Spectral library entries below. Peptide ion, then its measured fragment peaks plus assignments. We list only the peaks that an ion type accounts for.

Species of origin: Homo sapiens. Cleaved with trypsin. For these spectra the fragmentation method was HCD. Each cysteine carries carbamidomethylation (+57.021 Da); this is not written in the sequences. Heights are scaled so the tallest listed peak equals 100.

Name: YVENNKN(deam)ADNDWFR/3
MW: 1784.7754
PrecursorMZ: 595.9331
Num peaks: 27
102.056 6 immonium E
120.081 9 immonium F
136.076 100 immonium Y
159.092 16 immonium W
175.119 10 y1
201.123 6 int(VE-CO)
226.084 4 int(EN-H2O)
229.119 5 int(VE)
235.144 87 a2
243.147 4 int(NK)
244.092 4 int(EN)
263.139 16 b2
322.188 8 y2
508.267 21 y3
583.767 4 y9++
623.291 7 y4
640.789 4 y10++
697.807 7 y11++
737.335 15 y5
753.324 20 y12-H2O++
762.329 25 y12++
811.863 13 y13++
852.362 14 y6
923.400 20 y7
1021.408 5 y8-NH3
1038.428 43 y8
1166.525 5 y9
Confidence: almost certain, 99%

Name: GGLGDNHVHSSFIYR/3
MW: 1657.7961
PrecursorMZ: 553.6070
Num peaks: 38
110.072 24 immonium H
120.081 7 immonium F
136.076 4 immonium Y
143.119 21 int(GL-CO)
158.093 2 y1-NH3
171.113 6 int(GL)
175.119 18 y1
209.140 8 int(HV-CO)
225.099 4 int(HS)
228.135 4 b3
237.135 13 int(HV)
252.110 13 int(NH)
321.157 8 y2-NH3
338.184 9 y2
351.178 10 int(NHV)
367.136 7 int(DNH)
424.159 20 int(GDNH)
446.228 4 y7-H2O++
451.268 10 y3
455.234 4 y7++
466.207 2 int(DNHV)
477.901 2 y12+++
495.764 3 y8-H2O++
573.296 5 y9++
598.339 14 y4
621.809 5 y10-NH3++
630.319 11 y10++
667.359 3 y5-H2O
685.369 27 y5
687.834 2 y11++
707.342 10 y12-H2O++
707.835 15 y12-NH3++
716.344 43 y12++
772.401 63 y6
891.450 13 y7-H2O
909.460 100 y7
990.521 5 y8-H2O
1008.528 34 y8
Confidence: almost certain, 99%